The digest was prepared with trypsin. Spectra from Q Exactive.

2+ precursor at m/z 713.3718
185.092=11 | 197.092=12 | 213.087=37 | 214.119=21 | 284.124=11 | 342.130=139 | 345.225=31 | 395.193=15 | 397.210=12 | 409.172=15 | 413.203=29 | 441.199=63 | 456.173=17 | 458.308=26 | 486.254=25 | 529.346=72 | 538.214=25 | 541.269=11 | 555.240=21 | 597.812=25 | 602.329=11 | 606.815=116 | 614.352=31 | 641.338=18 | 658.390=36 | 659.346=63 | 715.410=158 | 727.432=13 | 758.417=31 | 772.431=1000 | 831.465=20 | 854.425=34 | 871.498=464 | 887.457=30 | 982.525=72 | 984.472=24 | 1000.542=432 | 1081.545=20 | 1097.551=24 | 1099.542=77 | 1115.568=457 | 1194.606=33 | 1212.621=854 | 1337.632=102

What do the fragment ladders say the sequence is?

The neutral mass is 1424.729 Da for the 2+ precursor at m/z 713.3718.

y series, read from the C-terminus, beginning at water plus a proton (19.018):
y? 345.225: +326.207 = residues left unassigned
y? 458.308: +113.083 = L/I
y? 529.346: +71.038 = A
y? 658.390: +129.044 = E
y? 715.410: +57.020 = G
y? 772.431: +57.021 = G
y? 871.498: +99.067 = V
y? 1000.542: +129.044 = E
y? 1115.568: +115.026 = D
y? 1212.621: +97.053 = P
Whole peptide (MH+) minus the last y ion: 213.12 = a gap consistent with G + R, or N + V

b-ion ladder, read starting at the N-terminus, from a single proton (1.007):
b2 214.119: +213.112 = a gap consistent with G + R, or N + V
b? 555.240: +341.121 = residues left unassigned

Putting the steps together: <gap 213.112>PDEVGGEAL<gap 326.207>. This is not a full sequence. Read L as L or I.

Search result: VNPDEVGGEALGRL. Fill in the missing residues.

Gap 213.112 -> VN (213.111)
Gap 326.207 -> GRL (326.207)
Whole peptide: calculated 1424.726 Da, measured 1424.729.

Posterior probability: 0.99
Peaks accounted for: 345.225 y3 +GRL, 458.308 y4 +L, 529.346 y5 +A, 658.390 y6 +E, 715.410 y7 +G, 772.431 y8 +G, 871.498 y9 +V, 1000.542 y10 +E, 1115.568 y11 +D, 1212.621 y12 +P, 606.815 y12^2, 214.119 b2 +VN, 555.240 b5 +PDE, 982.525 y10-H2O, 1097.551 y11-H2O, 1194.606 y12-H2O, 597.812 y12-H2O^2, 197.092 b2-NH3, 409.172 b4-NH3, 538.214 b5-NH3, 185.092 int. PD-CO, 213.087 int. PD, 342.130 int. PDE, 441.199 int. PDEV, 456.173 int. NPDE